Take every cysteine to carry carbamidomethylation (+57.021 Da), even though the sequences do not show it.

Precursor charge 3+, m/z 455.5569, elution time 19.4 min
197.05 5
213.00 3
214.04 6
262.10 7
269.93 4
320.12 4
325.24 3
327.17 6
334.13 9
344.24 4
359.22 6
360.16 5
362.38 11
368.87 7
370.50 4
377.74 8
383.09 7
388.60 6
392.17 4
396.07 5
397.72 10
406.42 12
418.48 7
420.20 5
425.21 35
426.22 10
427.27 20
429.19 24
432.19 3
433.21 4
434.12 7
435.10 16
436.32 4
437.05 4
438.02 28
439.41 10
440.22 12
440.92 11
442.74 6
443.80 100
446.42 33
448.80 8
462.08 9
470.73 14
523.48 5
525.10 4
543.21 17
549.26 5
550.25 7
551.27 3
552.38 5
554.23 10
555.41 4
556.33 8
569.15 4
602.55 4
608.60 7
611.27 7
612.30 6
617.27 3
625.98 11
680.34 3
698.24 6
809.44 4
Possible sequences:
- GRLQTE(-18.01)SGEYSR: likely
- GRLQT(-18.01)ESGEYSR: unlikely
- GRLQTES(-18.01)GEYSR: unlikely
Source protein: Myosin-1 (Myh1, Q5SX40)
Peak annotations, taking the likeliest candidate:
  262.10 y2
  425.21 y3
  554.23 y4
  611.27 y5
  698.24 y6
  809.44 y7
  214.04 b2
  327.17 b3
  556.33 b5
  334.13 b6 2+
  377.74 b7 2+
  406.42 b8 2+
  470.73 b9 2+
  543.21 b10-H2O 2+
  427.27 a4
  426.22 y3 M+1
  555.41 y4 M+1

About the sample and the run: The sample is from Mus musculus. Enzyme: trypsin. Measured on LTQ Orbitrap Elite. Fragment m/z values are accurate only to about 0.5.